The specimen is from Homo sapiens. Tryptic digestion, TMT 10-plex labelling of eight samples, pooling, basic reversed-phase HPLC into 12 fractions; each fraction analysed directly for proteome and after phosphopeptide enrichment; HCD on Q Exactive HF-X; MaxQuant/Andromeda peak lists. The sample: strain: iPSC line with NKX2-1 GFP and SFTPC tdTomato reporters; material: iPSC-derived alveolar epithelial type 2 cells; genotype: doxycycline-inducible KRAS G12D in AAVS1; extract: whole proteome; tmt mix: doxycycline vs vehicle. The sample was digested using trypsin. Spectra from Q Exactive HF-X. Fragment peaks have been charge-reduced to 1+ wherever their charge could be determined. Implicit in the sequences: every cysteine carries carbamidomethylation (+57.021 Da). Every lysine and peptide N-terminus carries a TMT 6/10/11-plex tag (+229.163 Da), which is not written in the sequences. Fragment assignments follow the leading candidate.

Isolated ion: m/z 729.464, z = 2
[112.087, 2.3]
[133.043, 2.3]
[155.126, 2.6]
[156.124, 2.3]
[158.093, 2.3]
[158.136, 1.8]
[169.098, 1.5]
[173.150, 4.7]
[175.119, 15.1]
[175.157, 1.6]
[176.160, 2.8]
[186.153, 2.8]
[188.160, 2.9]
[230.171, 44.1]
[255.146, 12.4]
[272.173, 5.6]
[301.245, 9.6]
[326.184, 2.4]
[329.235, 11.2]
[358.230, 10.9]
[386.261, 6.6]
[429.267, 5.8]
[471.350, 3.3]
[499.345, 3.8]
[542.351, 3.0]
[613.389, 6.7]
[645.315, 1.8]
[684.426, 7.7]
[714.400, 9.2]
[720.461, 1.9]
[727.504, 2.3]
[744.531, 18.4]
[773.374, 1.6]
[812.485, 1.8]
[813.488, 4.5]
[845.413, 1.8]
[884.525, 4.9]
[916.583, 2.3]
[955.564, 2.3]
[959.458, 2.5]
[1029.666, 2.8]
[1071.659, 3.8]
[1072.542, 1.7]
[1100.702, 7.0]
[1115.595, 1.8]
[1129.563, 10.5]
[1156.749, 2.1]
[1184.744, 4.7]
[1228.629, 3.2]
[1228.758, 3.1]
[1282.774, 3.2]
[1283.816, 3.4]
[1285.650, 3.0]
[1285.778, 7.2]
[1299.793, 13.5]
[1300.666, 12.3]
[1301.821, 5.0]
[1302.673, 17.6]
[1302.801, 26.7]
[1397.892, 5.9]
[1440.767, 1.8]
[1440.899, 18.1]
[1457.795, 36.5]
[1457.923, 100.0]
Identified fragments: 175.119 y1; 744.531 y4; 916.583 y6; 1029.666 y7; 1100.702 y8; 358.230 b1; 429.267 b2; 542.351 b3; 714.400 b5; 1071.659 b6; 1184.744 b7; 1283.816 b8; 158.093 y1-NH3; 727.504 y4-NH3; 1156.749 a7; 720.461 precursor-H2O++; 1457.923 precursor; 112.087 immonium R-NH3; 230.171 intact tag
Proposed peptide: QALGDKIVR
Estimated confidence: firm
Mods: only the fixed ones | Chemical formula: C59[13C]8H118N16[15N]2O17 | Calculated monoisotopic mass: 1456.9131 Da | Bond coverage: 7 of 8 | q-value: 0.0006 | Source protein: Ubiquitin carboxyl-terminal hydrolase 10 (USP10, Q14694) | Taxon: Homo sapiens | Order taken from the database: G4-D5